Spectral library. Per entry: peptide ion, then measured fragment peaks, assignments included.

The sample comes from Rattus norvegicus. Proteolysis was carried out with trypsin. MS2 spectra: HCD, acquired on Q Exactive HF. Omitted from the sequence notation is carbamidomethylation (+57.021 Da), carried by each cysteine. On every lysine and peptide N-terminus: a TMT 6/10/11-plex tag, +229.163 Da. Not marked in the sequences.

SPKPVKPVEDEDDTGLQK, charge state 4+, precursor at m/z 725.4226
175.1197 (3)
230.1708 (10) [cleaved tag]
343.2542 (3)
376.2761 (13) [y1]
386.2622 (3) [b3^2]
487.3080 (3) [y2-NH3]
493.2203 (13)
504.3347 (16) [y2]
550.6899 (3) [b9^3]
589.0342 (11) [b10^3]
617.4199 (4) [y3]
670.3903 (7) [b12^3]
674.4418 (8) [y4]
693.8679 (5)
694.3654 (100)
708.4062 (3)
708.7330 (15) [b13^3]
717.3554 (3)
718.8432 (3)
719.3757 (3)
720.4089 (3)
720.9286 (6)
721.1710 (15) [parent-NH3^4]
721.4178 (10) [parent-NH3^4 isotope]
742.4122 (5) [b14^3]
755.4218 (3)
761.4233 (10) [b15^3]
775.4899 (6) [y5]
799.1188 (5) [b16^3]
799.7787 (5)
842.1396 (3)
861.5059 (3)
890.5156 (5) [y6]
895.5092 (4)
914.1926 (3)
914.5224 (11)
959.5088 (6)
1134.5964 (3) [y8]
1141.6255 (5) [b15^2]
1294.6156 (3)
Match confidence: secure, 99%

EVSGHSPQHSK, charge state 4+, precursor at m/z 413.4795
101.0714 (10) [imm(Q)]
110.0718 (100) [imm(H)]
115.0870 (5)
136.0759 (4)
175.1191 (21)
217.4774 (6)
217.5045 (7)
226.1193 (5) [int. PQ]
230.1705 (23) [cleaved tag]
248.1826 (8)
257.1720 (7)
300.6884 (6) [y3^2]
301.1434 (4)
343.2549 (7)
350.2032 (6)
356.2047 (12) [y4-NH3^2]
359.2107 (9) [b1]
367.2301 (4)
370.1998 (7) [b5^2]
374.2158 (5)
376.2766 (31) [y1]
381.7080 (4)
382.2019 (26)
382.7095 (5)
404.7137 (6) [b6-H2O^2]
417.8870 (4)
456.7587 (8) [y6^2]
458.2816 (5) [b2]
463.3087 (25) [y2]
507.2761 (4)
517.2702 (6) [b8-H2O^2]
521.2753 (6)
521.7900 (4)
526.2734 (5) [b8^2]
545.3095 (6) [b3]
546.2931 (7)
557.7958 (5)
562.7879 (4)
600.3696 (7) [y3]
602.3380 (21) [b4]
Match confidence: secure, 99%